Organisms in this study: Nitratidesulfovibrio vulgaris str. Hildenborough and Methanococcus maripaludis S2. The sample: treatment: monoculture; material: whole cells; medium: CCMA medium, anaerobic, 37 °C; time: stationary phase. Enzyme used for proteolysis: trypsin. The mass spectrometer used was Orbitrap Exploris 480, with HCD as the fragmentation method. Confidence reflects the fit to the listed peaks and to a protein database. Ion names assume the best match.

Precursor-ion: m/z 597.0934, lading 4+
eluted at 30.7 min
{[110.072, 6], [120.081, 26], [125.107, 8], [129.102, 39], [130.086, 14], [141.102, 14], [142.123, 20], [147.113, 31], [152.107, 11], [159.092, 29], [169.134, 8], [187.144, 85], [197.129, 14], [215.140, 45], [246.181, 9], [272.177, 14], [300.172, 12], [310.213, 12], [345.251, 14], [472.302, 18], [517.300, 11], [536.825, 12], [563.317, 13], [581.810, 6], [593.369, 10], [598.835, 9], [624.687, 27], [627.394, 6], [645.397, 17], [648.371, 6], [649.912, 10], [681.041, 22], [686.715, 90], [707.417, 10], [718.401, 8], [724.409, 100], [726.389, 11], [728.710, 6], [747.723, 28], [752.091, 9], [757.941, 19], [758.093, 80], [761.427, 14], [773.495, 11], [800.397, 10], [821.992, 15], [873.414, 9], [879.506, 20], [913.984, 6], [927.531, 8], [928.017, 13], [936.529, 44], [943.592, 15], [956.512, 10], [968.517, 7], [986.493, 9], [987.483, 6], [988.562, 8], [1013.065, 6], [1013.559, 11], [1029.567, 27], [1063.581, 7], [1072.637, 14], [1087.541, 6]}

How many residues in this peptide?
It has 21 residues.

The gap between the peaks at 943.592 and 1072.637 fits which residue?
The residue mass of glutamate (E) is 129.043, which matches the gap of 129.045.

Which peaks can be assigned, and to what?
{"y1": 147.113, "y2": 246.181, "y3": 345.251, "y5": 517.300, "y6": 645.397, "y7": 773.495, "y9": 943.592, "y9(2+)": 472.302, "y10": 1072.637, "y10(2+)": 536.825, "y11(2+)": 593.369, "y12(2+)": 649.912, "y13(2+)": 707.417, "y14(2+)": 757.941, "y15(2+)": 821.992, "y16(2+)": 879.506, "y17(2+)": 936.529, "y17(3+)": 624.687, "y18(2+)": 1029.567, "y18(3+)": 686.715, "y19(3+)": 724.409, "y20(3+)": 758.093, "b2": 215.140, "b9": 1087.541, "b18(3+)": 681.041, "y1-H2O": 129.102, "y1-NH3": 130.086, "y17-H2O(2+)": 927.531, "y17-NH3(2+)": 928.017, "b2-H2O": 197.129, "b3-H2O": 310.213, "a2": 187.144, "LW-CO internal": 272.177, "LW internal": 300.172, "imm. W": 159.092}

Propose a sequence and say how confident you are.
LTLWNDKTDLIEGLKKGDVVK
Estimated confidence: 99%
Next best: n/a